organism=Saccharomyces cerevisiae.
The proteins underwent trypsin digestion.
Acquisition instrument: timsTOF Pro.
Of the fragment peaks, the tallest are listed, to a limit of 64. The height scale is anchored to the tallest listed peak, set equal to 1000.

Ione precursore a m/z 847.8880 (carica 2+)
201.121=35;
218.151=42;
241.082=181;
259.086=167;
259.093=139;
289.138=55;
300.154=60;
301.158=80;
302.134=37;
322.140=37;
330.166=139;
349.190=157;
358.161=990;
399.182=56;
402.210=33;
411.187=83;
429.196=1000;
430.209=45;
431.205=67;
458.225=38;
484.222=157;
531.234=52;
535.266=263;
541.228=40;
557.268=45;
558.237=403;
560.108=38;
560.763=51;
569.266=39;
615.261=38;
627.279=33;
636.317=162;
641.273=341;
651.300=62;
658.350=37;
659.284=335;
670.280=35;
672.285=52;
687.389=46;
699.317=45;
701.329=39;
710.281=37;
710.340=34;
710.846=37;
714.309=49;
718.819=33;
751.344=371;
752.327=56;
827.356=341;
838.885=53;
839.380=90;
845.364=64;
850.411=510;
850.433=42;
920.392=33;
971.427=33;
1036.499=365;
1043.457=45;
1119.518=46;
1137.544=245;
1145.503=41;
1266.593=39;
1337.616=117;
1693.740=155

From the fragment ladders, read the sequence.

A precursor at m/z 847.8880 with charge 2+ means a neutral mass of 1693.761 Da.

Beginning at water plus a proton (19.018), read the y ions from the C-terminus:
y2 218.151: +199.133 = possibly A + K (order not shown)
y3 349.190: +131.039 = M
y4 535.266: +186.076 = W
y5 636.317: +101.051 = T
y6 751.344: +115.027 = D
y7 850.411: +99.067 = V
y8 1036.499: +186.088 = W
y9 1137.544: +101.045 = T
y10 1266.593: +129.049 = E
y11 1337.616: +71.023 = A
MH+ exceeds the last y ion by 357.15, corresponding to a stretch that the mass alone does not identify

b series, N-terminal residue first, counted from a proton (1.007):
b2 259.093: +258.086 = a mass that would fit E + E
b3 358.161: +99.068 = V
b4 429.196: +71.035 = A
b5 558.237: +129.041 = E
b6 659.284: +101.047 = T
b7 845.364: +186.080 = W

The steps fix (258.086 Da)VAETWVDTWM(199.133 Da), where a mass stands for residues that they leave open.

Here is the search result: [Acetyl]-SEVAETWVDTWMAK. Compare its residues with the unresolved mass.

258.086 = [Acetyl]-SE (calculated 258.085)
199.133 = AK (calculated 199.132)
Its calculated mass is 1693.766 Da, and the precursor gives 1693.761.

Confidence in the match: 99%
Marked peaks: y2 at 218.15, y3 at 349.19, y4 at 535.27, y5 at 636.32, y6 at 751.34, y7 at 850.41, y8 at 1036.50, y9 at 1137.54, y9(2+) at 569.27, y10 at 1266.59, y11 at 1337.62, b2 at 259.09, b3 at 358.16, b4 at 429.20, b5 at 558.24, b6 at 659.28, b7 at 845.36, y2-17 at 201.12, y9-18 at 1119.52, y9-17(2+) at 560.76, y12-17(2+) at 710.34, b2-18 at 241.08, b4-18 at 411.19, b6-18 at 641.27, b7-18 at 827.36, a3 at 330.17, parent-18(2+) at 838.89, parent-17(2+) at 839.38, int(EVA) at 300.15, int(AET) at 302.13, y12-17(2+) 13C at 710.85